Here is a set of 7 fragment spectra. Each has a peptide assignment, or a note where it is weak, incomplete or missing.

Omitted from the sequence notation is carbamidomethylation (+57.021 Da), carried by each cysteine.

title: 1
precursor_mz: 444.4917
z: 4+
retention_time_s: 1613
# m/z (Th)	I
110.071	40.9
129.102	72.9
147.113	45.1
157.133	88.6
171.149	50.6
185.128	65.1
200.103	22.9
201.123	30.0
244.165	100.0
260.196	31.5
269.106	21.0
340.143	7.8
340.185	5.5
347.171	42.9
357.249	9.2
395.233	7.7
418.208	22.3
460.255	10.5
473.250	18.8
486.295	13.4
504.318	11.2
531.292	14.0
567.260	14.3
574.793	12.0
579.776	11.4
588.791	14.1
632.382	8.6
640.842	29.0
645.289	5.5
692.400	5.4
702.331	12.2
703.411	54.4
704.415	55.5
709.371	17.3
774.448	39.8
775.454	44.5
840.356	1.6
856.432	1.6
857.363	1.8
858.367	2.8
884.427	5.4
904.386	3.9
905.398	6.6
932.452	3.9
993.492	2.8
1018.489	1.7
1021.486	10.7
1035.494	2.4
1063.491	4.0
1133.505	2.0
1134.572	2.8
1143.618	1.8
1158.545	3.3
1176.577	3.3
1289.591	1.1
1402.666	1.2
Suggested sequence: LLMHHIRDCLPELK 0.99
PTMs: only the fixed ones | Organism: Homo sapiens
Fragment annotation: {"y1": 147.113, "y2": 260.196, "y4": 486.295, "y9": 1143.618, "y10^2": 640.842, "y11^2": 709.371, "y11^3": 473.250, "b9": 1176.577, "b9^2": 588.791, "y1-18": 129.102, "internal LPE": 340.185, "immonium H": 110.071}

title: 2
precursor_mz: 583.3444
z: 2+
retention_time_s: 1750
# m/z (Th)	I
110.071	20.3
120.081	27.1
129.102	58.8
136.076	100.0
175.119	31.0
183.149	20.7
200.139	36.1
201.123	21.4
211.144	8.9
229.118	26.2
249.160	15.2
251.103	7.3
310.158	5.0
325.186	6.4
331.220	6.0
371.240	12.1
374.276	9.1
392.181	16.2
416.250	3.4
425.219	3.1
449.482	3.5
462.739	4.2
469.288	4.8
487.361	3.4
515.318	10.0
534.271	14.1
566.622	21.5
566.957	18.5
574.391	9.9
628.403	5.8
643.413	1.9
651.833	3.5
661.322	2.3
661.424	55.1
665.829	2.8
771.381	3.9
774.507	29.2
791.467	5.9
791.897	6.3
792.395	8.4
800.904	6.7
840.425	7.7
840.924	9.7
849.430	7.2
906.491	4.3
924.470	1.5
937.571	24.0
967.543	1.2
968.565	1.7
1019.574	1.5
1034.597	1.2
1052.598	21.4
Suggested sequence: LDYLSSLKVK 0.99
PTMs: none | Organism: Homo sapiens
Fragment annotation: {"y3": 374.276, "y4": 487.361, "y5": 574.391, "y6": 661.424, "y6^2": 331.220, "y7": 774.507, "y8": 937.571, "y8^2": 469.288, "y9": 1052.598, "b2": 229.118, "b3": 392.181, "b9": 1019.574, "y1-18": 129.102, "y6-18": 643.413, "y9-18": 1034.597, "b6-18": 661.322, "a2": 201.123, "internal SSLK": 416.250, "immonium Y": 136.076}

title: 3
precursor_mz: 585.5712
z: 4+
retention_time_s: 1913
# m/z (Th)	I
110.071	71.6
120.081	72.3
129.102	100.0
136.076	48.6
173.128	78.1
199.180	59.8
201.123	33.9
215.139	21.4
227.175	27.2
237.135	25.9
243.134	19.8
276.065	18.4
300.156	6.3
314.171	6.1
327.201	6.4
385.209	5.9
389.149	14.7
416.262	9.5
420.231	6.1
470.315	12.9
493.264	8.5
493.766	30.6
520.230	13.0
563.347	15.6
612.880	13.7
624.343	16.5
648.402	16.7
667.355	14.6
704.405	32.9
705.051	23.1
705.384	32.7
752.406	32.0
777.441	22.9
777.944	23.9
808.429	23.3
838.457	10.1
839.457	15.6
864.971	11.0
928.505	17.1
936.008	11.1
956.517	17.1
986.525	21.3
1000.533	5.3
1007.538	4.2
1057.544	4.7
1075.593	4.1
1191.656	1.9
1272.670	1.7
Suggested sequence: VLNTGSDVEEAVADALKKPARR 0.90
PTMs: none | Organism: Homo sapiens
Fragment annotation: {"y8^2": 470.315, "y10^2": 563.347, "y11^2": 612.880, "y12^2": 648.402, "y14^2": 777.441, "y18^2": 956.517, "b3": 327.201, "y13-17^2": 704.405, "y14^2+i": 777.944}

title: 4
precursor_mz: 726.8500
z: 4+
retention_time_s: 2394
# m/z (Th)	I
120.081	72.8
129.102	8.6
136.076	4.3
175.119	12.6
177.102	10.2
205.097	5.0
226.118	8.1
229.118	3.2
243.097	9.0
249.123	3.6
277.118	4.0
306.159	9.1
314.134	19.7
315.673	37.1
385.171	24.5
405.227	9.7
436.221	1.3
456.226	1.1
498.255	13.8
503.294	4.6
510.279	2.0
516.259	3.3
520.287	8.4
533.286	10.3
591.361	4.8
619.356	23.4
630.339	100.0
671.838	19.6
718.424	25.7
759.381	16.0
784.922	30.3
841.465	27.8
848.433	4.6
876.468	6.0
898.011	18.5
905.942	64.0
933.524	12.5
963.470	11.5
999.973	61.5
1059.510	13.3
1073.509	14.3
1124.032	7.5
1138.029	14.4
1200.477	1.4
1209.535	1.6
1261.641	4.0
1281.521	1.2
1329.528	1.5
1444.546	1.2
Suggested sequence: RVTYVVLDEADRMFDMGFEPQVMR 0.99
PTMs: none | Organism: Homo sapiens
Fragment annotation: {"y1": 175.119, "y2": 306.159, "y3": 405.227, "y4": 533.286, "y5": 630.339, "y5^2": 315.673, "y6": 759.381, "y8": 963.470, "y10": 1209.535, "b4": 520.287, "b5": 619.356, "b6": 718.424, "b11": 1261.641, "b14^2": 848.433, "b15^2": 905.942, "b17^2": 999.973, "b18^2": 1073.509, "b19^2": 1138.029, "y4-17": 516.259, "b2-17^2": 120.081, "a5": 591.361, "internal GF-28": 177.102, "internal GF": 205.097, "internal PQ": 226.118, "internal LD": 229.118, "internal FE-28": 249.123, "internal FE": 277.118, "internal PQVM": 456.226, "immonium Y": 136.076}

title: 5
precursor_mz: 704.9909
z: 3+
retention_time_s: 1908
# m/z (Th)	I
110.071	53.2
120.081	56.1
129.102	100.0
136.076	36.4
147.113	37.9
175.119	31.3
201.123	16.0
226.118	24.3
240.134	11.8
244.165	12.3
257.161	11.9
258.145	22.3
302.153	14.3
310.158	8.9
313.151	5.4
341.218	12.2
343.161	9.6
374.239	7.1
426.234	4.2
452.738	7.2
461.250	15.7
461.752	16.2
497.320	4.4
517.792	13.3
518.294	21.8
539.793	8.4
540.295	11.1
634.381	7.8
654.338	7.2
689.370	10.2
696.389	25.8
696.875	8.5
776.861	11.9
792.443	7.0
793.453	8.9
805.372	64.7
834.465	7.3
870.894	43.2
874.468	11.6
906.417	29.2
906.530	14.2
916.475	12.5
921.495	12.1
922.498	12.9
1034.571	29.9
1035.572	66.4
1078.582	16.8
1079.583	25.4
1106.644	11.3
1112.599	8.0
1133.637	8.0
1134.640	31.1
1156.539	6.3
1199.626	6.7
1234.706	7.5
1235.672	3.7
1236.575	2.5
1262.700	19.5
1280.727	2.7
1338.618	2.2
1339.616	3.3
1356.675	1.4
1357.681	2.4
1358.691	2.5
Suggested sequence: MGLAMGGGGGASFDRAIEMER 0.90
PTMs: none | Organism: Homo sapiens
Fragment annotation: {"y1": 175.119, "y7^2": 452.738, "y15^2": 776.861, "y16^2": 805.372, "y17^2": 870.894, "y18^2": 906.417, "b3": 302.153, "y10-17": 1236.575, "immonium F": 120.081}

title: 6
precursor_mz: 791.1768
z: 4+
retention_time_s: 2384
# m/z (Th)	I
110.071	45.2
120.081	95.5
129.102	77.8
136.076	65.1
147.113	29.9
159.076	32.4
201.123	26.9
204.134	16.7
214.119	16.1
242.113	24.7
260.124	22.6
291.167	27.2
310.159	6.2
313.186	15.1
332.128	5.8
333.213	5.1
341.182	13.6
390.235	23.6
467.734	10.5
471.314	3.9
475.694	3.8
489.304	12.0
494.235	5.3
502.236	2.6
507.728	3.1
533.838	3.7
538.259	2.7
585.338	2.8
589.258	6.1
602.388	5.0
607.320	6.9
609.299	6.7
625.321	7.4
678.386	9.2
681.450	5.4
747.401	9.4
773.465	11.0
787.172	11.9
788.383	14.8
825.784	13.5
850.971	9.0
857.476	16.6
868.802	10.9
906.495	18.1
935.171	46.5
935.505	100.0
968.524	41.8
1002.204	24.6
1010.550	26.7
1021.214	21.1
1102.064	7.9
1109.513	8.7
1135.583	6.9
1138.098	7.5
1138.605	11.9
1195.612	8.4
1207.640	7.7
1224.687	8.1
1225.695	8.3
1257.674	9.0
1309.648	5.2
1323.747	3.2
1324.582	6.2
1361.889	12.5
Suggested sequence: TGTVSLEVRLLEASRAFEVSENGNLVVSGK 0.90
PTMs: none | Organism: Homo sapiens
Fragment annotation: {"y1": 147.113, "y2": 204.134, "y3": 291.167, "y4": 390.235, "y5": 489.304, "y6": 602.388, "y26^3": 935.171, "b2": 159.076, "b3": 260.124, "b21^2": 1138.098, "y1-18": 129.102, "b3-18": 242.113, "b4-18": 341.182, "immonium F": 120.081, "y26^3+i": 935.505, "b21^2+i": 1138.605}

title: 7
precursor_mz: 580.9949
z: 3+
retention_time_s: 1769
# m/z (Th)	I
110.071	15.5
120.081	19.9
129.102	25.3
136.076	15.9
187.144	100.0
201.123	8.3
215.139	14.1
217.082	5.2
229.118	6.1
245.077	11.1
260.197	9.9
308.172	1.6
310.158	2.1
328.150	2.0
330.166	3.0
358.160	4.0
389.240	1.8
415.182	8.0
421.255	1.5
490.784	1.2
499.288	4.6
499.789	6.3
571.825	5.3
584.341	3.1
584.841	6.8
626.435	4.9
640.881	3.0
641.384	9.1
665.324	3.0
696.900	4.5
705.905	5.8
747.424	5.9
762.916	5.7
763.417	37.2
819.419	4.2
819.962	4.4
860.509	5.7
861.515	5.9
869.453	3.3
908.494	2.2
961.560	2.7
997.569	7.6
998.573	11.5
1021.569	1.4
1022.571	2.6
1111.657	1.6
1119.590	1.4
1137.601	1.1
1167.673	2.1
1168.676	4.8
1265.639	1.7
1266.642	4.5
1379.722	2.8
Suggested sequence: not identified

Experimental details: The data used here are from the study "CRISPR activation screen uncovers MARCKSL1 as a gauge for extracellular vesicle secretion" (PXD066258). Sample organism: Homo sapiens. Cleaved with trypsin. Fragmentation mode: HCD.